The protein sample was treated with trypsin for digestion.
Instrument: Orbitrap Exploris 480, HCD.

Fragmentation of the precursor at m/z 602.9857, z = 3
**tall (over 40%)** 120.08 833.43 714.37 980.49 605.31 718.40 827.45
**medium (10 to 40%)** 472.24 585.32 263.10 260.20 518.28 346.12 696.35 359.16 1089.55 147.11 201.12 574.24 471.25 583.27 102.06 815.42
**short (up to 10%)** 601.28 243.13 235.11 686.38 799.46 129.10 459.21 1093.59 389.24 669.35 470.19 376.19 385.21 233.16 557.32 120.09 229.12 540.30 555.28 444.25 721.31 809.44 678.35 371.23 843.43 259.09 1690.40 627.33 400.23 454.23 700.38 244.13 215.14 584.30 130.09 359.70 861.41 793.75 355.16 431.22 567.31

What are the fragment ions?
147.11 → y1 +K
260.20 → y2 +I
389.24 → y3 +E
518.28 → y4 +E
605.31 → y5 +S
718.40 → y6 +L
359.70 → y6(2+)
833.43 → y7 +D
980.49 → y8 +F
1093.59 → y9 +I
244.13 → b2 +DK
359.16 → b3 +D
472.24 → b4 +I
585.32 → b5 +L
714.37 → b6 +E
827.45 → b7 +I
1089.55 → b9 +FD
129.10 → y1-18
130.09 → y1-17
371.23 → y3-18
700.38 → y6-18
815.42 → y7-18
454.23 → b4-18
567.31 → b5-18
696.35 → b6-18
809.44 → b7-18
444.25 → a4
799.46 → a7
201.12 → int LS
215.14 → int LE-28
229.12 → int DI
235.11 → int FD-28
243.13 → int LE
259.09 → int EE
263.10 → int FD
346.12 → int SEE
376.19 → int IFD
471.25 → int DILE
102.06 → E immonium
120.08 → F immonium

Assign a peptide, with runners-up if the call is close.
* DKDILEIFDLSEEIK	99%

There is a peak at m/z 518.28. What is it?
The annotation at m/z 518.28 is y4, which stands for the last 4 residues (EEIK), charge 1+.

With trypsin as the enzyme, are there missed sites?
Cleavage did not occur after K2; the total is 1.